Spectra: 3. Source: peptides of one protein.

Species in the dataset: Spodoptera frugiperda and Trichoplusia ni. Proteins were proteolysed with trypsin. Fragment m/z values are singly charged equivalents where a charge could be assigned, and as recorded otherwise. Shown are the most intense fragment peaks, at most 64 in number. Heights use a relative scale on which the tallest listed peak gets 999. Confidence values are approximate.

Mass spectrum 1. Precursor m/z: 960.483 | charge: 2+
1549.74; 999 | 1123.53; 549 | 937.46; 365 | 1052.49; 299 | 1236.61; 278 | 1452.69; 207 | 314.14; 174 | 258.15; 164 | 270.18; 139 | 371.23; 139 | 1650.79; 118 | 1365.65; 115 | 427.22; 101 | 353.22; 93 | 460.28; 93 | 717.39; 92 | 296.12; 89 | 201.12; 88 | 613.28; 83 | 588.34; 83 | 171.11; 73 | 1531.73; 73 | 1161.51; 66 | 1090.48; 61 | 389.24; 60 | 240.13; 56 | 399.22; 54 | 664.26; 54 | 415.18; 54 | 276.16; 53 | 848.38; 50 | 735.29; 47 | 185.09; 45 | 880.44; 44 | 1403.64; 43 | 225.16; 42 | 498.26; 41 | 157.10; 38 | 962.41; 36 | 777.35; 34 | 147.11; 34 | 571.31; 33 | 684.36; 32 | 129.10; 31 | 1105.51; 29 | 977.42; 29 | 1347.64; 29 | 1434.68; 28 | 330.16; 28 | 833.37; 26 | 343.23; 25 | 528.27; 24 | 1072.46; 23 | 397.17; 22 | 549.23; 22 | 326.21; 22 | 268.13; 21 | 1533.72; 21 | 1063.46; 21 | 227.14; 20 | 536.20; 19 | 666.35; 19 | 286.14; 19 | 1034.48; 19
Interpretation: LGVTPSEIADGYEQALEK (0.99)
Peak identities:
129.10  y1-H2O
147.11  y1
157.10  int(GV)
171.11  b2
185.09  int(PS)
201.12  int(VT)
258.15  y2-H2O
268.13  int(TPS-H2O)
270.18  b3
276.16  y2
286.14  int(TPS)
296.12  int(PSE-H2O)
314.14  int(PSE)
343.23  a4
353.22  b4-H2O
371.23  b4
389.24  y3
415.18  int(TPSE)
427.22  int(PSEI)
460.28  y4
498.26  int(PSEIA)
571.31  y5-NH3
588.34  y5
613.28  int(PSEIAD)
666.35  b7-H2O
684.36  b7
717.39  y6
880.44  y7
937.46  y8
1034.48  y9-H2O
1052.49  y9
1105.51  y10-H2O
1123.53  y10
1236.61  y11
1347.64  y12-H2O
1365.65  y12
1434.68  y13-H2O
1452.69  y13
1531.73  b15
1549.74  y14
1650.79  y15

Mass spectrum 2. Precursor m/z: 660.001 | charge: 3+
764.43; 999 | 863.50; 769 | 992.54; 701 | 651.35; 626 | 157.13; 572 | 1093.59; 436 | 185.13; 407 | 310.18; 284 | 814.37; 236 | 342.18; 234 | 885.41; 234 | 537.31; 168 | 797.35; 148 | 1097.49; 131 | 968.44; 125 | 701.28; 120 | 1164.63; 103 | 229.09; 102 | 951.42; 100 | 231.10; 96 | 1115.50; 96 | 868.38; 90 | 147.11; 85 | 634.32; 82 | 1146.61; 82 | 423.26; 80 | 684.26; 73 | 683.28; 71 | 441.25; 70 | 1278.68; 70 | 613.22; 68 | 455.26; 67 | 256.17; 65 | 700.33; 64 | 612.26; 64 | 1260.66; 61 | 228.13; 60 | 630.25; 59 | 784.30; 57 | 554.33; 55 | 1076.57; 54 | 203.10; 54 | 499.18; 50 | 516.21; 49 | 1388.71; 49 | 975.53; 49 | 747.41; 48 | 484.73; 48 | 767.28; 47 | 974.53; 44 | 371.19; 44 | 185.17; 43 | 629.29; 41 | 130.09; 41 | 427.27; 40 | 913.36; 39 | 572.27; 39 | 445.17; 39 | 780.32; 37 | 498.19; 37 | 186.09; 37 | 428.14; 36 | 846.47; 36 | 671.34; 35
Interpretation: ALADNSGANATEVINNIYK (0.99)
Peak identities:
130.09  y1-NH3
147.11  y1
157.13  a2
185.13  b2
186.09  int(AN)
203.10  int(TE-CO)
228.13  int(IN)
229.09  int(NN)
231.10  int(TE)
256.17  b3
310.18  y2
342.18  int(INN)
371.19  b4
423.26  y3
441.25  int(VINN)
455.26  int(INNI)
537.31  y4
572.27  b6
612.26  b7-NH3
629.29  b7
634.32  y5-NH3
651.35  y5
700.33  b8
747.41  y6-NH3
764.43  y6
797.35  b9-NH3
814.37  b9
846.47  y7-NH3
863.50  y7
868.38  b10-NH3
885.41  b10
968.44  b11-H2O
974.53  y8-H2O
975.53  y8-H2O isotope
992.54  y8
1076.57  y9-NH3
1093.59  y9
1097.49  b12-H2O
1115.50  b12
1146.61  y10-H2O
1164.63  y10
1260.66  y11-H2O
1278.68  y11
1388.71  y13-H2O

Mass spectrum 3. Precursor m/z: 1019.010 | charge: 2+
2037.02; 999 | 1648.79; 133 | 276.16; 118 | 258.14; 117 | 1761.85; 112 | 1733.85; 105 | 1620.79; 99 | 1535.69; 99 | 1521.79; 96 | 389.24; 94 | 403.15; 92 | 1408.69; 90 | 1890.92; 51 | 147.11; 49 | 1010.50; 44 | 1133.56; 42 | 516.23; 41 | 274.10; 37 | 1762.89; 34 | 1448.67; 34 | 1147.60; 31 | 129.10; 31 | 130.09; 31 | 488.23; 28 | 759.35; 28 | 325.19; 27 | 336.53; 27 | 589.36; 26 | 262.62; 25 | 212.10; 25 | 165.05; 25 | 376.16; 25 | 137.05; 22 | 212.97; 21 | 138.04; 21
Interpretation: SADELLNFSRGEESLLEK (0.99)
Peak identities:
129.10  y1-H2O
130.09  y1-NH3
147.11  y1
258.14  y2-H2O
274.10  b3
276.16  y2
389.24  y3
403.15  b4
516.23  b5
589.36  y5
759.35  b14-H2O++
1010.50  precursor-NH3++
1133.56  b10
1147.60  y10
1408.69  y12
1448.67  b13
1521.79  y13
1535.69  b14
1620.79  a15
1648.79  b15
1761.85  b16
1890.92  b17
2037.02  precursor

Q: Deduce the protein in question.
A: T-complex protein 1 subunit theta (LOC113498305, A0A7E5W0E1, Trichoplusia ni).

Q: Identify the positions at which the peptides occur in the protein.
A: LGVTPSEIADGYEQALEK (121-138), SADELLNFSRGEESLLEK (261-278), ALADNSGANATEVINNIYK (451-469).

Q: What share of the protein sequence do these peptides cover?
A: 10%, that is 55 of 545 residues.